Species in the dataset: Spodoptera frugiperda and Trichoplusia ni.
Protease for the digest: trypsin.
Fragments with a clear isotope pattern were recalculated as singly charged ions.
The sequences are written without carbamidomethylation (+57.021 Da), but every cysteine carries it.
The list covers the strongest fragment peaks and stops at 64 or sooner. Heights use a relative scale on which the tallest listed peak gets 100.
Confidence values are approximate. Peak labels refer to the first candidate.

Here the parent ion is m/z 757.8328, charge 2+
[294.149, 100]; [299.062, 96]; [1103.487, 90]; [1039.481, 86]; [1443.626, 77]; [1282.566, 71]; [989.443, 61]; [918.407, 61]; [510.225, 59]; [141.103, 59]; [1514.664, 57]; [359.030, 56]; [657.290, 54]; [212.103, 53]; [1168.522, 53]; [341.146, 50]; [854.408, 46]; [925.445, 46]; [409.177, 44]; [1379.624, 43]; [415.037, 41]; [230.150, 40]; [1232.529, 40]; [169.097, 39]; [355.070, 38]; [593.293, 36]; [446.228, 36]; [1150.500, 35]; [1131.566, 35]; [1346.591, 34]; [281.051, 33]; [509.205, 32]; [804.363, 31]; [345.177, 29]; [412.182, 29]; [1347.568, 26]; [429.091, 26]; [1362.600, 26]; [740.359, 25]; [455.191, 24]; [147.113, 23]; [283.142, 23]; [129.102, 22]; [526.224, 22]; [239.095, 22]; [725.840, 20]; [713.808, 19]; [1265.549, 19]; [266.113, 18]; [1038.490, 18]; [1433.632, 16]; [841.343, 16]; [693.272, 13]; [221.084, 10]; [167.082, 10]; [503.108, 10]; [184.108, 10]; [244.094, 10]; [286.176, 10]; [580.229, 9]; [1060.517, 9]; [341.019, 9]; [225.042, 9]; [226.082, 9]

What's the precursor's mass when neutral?
It is 1513.651 Da, since (m/z − 1.00728) × 2 gives that value.

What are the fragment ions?
| m/z | ion |
|---|---|
| 129.102 | y1-18 |
| 141.103 | a2 |
| 147.113 | y1 |
| 169.097 | b2 |
| 184.108 | int PN-28 |
| 212.103 | int PN |
| 226.082 | int NE-18 |
| 230.150 | y2-64 |
| 244.094 | int NE |
| 266.113 | b3-17 |
| 283.142 | b3 |
| 294.149 | y2 |
| 341.146 | int PNE |
| 345.177 | y3-64 |
| 409.177 | y3 |
| 412.182 | b4 |
| 446.228 | y4-64 |
| 455.191 | int PNEN |
| 509.205 | b5-17 |
| 510.225 | y4 |
| 526.224 | b5 |
| 593.293 | y5-64 |
| 657.290 | y5 |
| 713.808 | y12-17(2+) |
| 725.840 | p-64(2+) |
| 740.359 | y6-64 |
| 804.363 | y6 |
| 841.343 | b8-17 |
| 854.408 | y7-64 |
| 918.407 | y7 |
| 925.445 | y8-64 |
| 989.443 | y8 |
| 1039.481 | y9-64 |
| 1103.487 | y9 |
| 1232.529 | y10 |
| 1282.566 | y11-64 |
| 1379.624 | y12-64 |
| 1443.626 | y12 |
| 1514.664 | p |

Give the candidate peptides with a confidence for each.
APNENANFFTDM(+15.99)K
Certainty: confident, 99%